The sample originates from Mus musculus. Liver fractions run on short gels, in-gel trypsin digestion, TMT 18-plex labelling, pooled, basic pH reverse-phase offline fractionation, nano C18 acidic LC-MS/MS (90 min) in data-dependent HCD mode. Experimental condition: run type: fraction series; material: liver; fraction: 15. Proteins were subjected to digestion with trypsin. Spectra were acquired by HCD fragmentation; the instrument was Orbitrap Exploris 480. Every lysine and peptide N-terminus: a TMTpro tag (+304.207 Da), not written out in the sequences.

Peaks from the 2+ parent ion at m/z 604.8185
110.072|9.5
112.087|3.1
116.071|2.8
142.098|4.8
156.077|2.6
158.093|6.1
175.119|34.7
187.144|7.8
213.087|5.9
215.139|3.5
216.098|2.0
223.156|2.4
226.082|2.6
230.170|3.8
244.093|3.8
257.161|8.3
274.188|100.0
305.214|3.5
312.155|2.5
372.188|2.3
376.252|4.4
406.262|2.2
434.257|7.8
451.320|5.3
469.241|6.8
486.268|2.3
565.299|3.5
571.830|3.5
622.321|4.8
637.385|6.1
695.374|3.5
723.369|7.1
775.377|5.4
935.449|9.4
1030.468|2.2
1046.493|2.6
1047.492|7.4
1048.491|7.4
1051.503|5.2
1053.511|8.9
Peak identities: {"175.119": "y1 +R", "274.188": "y2 +V", "486.268": "y4 +PD", "775.377": "y7 +MGT", "434.257": "b1 +E", "565.299": "b2 +M", "622.321": "b3 +G", "723.369": "b4 +T", "935.449": "b6 +PD", "158.093": "y1-17", "257.161": "y2-17", "372.188": "y3-17", "469.241": "y4-17", "406.262": "a1", "695.374": "a4", "213.087": "internal-PD", "312.155": "internal-PDV", "112.087": "imm R-17", "305.214": "whole tag"}
Likeliest peptide: EMGTPDVR
Probability correct: 99%
Modified residues: only the fixed ones
Formula: C44[13C]7H86N12[15N]2O17S
Monoisotopic mass: 1207.6192 Da
Bonds covered: 6 of 7
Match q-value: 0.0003
Species: Mus musculus
Observed mass: 1207.622 Da